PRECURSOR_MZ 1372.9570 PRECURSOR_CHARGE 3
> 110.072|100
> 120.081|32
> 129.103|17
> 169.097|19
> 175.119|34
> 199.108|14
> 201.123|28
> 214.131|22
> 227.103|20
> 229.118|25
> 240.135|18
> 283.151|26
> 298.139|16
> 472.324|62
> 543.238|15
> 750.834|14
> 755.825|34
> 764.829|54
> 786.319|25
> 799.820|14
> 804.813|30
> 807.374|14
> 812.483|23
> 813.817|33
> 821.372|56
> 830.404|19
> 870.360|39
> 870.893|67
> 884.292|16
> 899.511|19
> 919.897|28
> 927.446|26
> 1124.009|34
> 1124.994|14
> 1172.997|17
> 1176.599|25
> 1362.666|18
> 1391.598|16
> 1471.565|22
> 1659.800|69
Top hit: RGS[Phospho]MEGADLEEFSHLVLYDDIPEAGEGGYSPQDLALR (highly likely, 90%)
Elemental formula: C175H267N46O65PS | Precursor error: +0.8 ppm | Share of listed intensity explained: 78% | Backbone bonds with an ion: 11 of 36 | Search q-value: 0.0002 | Source protein: Meiotically up-regulated 72 protein (NCU09079, V5IPY0) | Location: 418-454 | Species: Neurospora crassa | Neutral mass: 4115.849 Da | Order not shown by the fragments: R1-G2, S3-D8, L9-H14, L17-D20, P22-A24, G25-E26, G27-D33, L34-L36
Peaks accounted for: 110.072 -> imm. H | 1659.800 -> y16 | 472.324 -> y4 | 821.372 -> b15-H3PO4++ | 764.829 -> b14-H3PO4++ | 870.360 -> b15++ | 175.119 -> y1 | 1124.009 -> b20-H3PO4++ | 813.817 -> b14++ | 120.081 -> imm. F | 804.813 -> b14-H2O++ | 919.897 -> b16++ | 201.123 -> DL-CO internal | 283.151 -> b3-H3PO4 | 927.446 -> b17-H3PO4++ | 1176.599 -> y11 | 229.118 -> DL internal | 786.319 -> b8-H3PO4 | 1471.565 -> b13-H2O | 214.131 -> b2 | 227.103 -> PE internal | 830.404 -> y16++ | 1362.666 -> y13 | 1172.997 -> b20++ | 884.292 -> b8 | 298.139 -> PEA internal | 1391.598 -> b13-H3PO4 | 543.238 -> b5-H3PO4 | 199.108 -> PE-CO internal

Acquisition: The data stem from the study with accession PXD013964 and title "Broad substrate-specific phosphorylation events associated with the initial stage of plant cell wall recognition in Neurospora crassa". The sample derives from Neurospora crassa. The sample: strain: FGSC 2489; genotype: wild type; medium: Vogel's salts, pre-grown on 2% sucrose; treatment: D-galacturonic acid + L-rhamnose; dose: 1 mM each; time: 2 minute; extract: IMAC phosphopeptide enrichment. Proteolysis: trypsin. The data come from Q Exactive.